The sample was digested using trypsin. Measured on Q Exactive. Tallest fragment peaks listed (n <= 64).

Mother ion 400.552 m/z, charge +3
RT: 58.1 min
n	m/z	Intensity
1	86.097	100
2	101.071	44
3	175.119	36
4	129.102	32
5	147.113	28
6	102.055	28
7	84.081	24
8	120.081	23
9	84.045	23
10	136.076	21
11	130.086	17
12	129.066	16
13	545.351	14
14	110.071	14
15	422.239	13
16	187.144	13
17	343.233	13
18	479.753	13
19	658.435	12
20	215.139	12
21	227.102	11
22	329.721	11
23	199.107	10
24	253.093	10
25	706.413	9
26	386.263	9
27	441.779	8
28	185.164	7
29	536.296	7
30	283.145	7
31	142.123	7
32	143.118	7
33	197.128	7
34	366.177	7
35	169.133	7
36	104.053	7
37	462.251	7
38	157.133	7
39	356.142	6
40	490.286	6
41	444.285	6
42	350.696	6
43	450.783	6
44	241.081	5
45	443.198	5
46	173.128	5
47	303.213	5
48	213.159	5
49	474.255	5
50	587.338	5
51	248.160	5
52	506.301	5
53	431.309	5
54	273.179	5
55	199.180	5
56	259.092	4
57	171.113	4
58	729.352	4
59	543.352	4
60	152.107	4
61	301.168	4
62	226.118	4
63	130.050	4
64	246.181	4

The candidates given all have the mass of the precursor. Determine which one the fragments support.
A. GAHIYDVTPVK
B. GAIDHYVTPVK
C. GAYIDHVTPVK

The answer is B.

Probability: 99%
Ions assigned: y1 (147.113) | y2 (246.181) | y3 (343.233) | y4 (444.285) | y5 (543.352) | y6 (706.413) | y7(2+) (422.239) | y8(2+) (479.753) | y9(2+) (536.296) | b2 (129.066) | y1-H2O (129.102) | y1-NH3 (130.086) | a2 (101.071) | internal PV-CO (169.133) | internal TP-CO (171.113) | internal PV (197.128) | internal TP (199.107) | internal DH (253.093) | internal IDH (366.177) | imm. K-NH3 (84.081) | imm. L/I (86.097) | imm. H (110.071) | imm. Y (136.076)